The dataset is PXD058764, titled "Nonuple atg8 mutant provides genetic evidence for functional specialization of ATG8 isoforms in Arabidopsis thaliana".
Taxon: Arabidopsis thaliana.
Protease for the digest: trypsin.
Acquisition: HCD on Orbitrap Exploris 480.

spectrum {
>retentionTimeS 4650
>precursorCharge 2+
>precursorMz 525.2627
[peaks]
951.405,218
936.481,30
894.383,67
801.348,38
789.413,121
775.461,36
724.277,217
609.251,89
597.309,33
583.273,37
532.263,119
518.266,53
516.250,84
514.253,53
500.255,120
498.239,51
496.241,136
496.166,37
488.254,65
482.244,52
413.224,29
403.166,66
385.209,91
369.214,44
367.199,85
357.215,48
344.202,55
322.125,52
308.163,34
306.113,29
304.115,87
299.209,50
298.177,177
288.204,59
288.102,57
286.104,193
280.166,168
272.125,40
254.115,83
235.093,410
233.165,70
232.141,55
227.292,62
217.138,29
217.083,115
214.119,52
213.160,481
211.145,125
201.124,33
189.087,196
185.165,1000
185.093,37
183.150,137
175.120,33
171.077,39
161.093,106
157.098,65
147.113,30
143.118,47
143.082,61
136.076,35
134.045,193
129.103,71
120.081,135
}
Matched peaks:
- y1 +D, 134.05
- y2 +T, 235.09
- y3 +S, 322.13
- y5 +PL, 532.26
- b2 +VI, 213.16
- b3 +M, 344.20
- b5 +SS, 518.27
- y2-H2O, 217.08
- y3-H2O, 304.12
- y5-H2O, 514.25
- b4-H2O, 413.22
- b5-H2O, 500.26
- b6-H2O, 597.31
- a2, 185.17
- int(SP-CO), 157.10
- int(ST-CO), 161.09
- int(ST-H2O), 171.08
- int(PL-CO), 183.15
- int(SP), 185.09
- int(ST), 189.09
- int(LS), 201.12
- int(PL), 211.15
- int(SSP-H2O), 254.12
- int(SSP), 272.13
- int(SPL-H2O), 280.17
- int(MSS-H2O), 288.10
- int(SPL), 298.18
- int(MSS), 306.11
- int(SSPL), 385.21
- int(MSSP), 403.17
Possible peptides:
1) VIMSSPLSTD, 0.99
Calculated monoisotopic mass: 1048.5111 Da
Precursor error: -0.2 ppm
Matched intensity: 63%
Bond coverage: 6 of 9
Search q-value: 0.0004
Measured neutral mass: 1048.511 Da
Peptide ends: one end was not made by the enzyme